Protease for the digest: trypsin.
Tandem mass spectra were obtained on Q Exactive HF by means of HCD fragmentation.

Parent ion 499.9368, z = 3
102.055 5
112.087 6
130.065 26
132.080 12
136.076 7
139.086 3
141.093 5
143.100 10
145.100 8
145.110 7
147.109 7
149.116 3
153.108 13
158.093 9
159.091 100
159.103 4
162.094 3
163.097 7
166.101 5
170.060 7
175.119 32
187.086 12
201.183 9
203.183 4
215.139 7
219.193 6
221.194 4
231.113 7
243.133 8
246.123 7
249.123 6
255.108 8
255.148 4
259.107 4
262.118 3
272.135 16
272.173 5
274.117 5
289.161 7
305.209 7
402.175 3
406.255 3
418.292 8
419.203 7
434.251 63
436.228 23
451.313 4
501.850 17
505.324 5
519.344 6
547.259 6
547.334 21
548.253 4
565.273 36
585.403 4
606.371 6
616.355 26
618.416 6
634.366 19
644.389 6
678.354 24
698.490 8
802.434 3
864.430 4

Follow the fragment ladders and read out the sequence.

Taking the precursor at m/z 499.9368 with its charge of 3+, we get a neutral mass of 1496.789 Da.

y-ion ladder, read starting at the C-terminus, from H2O plus a proton (19.018):
y1 175.119: +156.101 = R
y2 289.161: +114.042 = N
y3 436.228: +147.067 = F
y4 565.273: +129.045 = E
y5 678.354: +113.081 = L/I
y6 864.430: +186.076 = W
MH+ minus the last y ion: 633.37 = a stretch that the mass alone does not identify

The b series goes from the N-terminus, and its starting value is a proton (1.007):
b1 434.251: +433.244 = E with the terminal +304.21
b2 547.334: +113.083 = L/I
b3 634.366: +87.032 = S

The spectrum is assigned to (itraq8)-ELSWLEFNR, calculated mass 1496.793 Da. The masses do not tell L from I, so that choice is not read from the ladders.

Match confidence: near certain, 99%
Ion assignments: 175.119 -> y(1); 289.161 -> y(2); 436.228 -> y(3); 565.273 -> y(4); 678.354 -> y(5); 864.430 -> y(6); 434.251 -> b(1); 547.334 -> b(2); 634.366 -> b(3); 158.093 -> y(1)-17; 272.135 -> y(2)-17; 419.203 -> y(3)-17; 547.259 -> y(4)-18; 548.253 -> y(4)-17; 616.355 -> b(3)-18; 802.434 -> b(4)-18; 406.255 -> a(1); 519.344 -> a(2); 606.371 -> a(3); 215.139 -> int(LE-28); 243.133 -> int(LE); 246.123 -> int(SW-28); 262.118 -> int(FN); 274.117 -> int(SW); 102.055 -> immonium E; 112.087 -> immonium R-17; 159.091 -> immonium W; 305.209 -> intact tag